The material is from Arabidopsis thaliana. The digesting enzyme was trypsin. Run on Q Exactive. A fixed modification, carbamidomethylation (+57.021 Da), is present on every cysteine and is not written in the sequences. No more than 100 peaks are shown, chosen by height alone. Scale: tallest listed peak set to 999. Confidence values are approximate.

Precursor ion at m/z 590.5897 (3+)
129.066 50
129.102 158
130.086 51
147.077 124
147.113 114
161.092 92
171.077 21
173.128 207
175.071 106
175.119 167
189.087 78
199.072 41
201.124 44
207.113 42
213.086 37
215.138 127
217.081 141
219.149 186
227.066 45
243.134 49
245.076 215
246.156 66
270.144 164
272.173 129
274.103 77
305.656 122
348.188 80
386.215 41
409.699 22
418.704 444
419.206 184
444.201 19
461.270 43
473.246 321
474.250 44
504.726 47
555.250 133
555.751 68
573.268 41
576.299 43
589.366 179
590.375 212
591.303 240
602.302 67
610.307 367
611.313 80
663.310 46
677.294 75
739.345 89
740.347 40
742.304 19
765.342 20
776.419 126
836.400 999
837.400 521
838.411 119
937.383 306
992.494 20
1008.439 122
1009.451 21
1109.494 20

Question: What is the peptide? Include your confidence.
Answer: SSLEDETGDPEHSNPR
Posterior probability: 99%
Alternatives: n/a

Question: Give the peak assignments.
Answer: 147.077: a2, 173.128: internal-SL-CO, 175.071: b2, 175.119: y1, 201.124: internal-SL, 213.086: internal-DP, 215.138: internal-LE-CO, 217.081: internal-ED-CO, 227.066: internal-ED-H2O, 243.134: internal-LE, 245.076: internal-ED, 270.144: b3-H2O, 272.173: y2, 274.103: internal-TGD, 305.656: y5++, 386.215: y3, 409.699: y7-H2O++, 418.704: y7++, 419.206: y7++ isotope, 473.246: y4, 474.250: y4 isotope, 504.726: y9++, 555.250: y10++, 555.751: y10++ isotope, 610.307: y5, 611.313: y5 isotope, 677.294: y12++, 739.345: y6, 740.347: y6 isotope, 836.400: y7, 837.400: y7 isotope, 838.411: y7 2nd isotope, 1008.439: y9, 1009.451: y9 isotope, 1109.494: y10

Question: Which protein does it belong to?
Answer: Appr-1-p processing enzyme family protein (At1g69340, Q94JV1), residues 40 to 55; the same sequence is also encoded elsewhere (other genes: 2).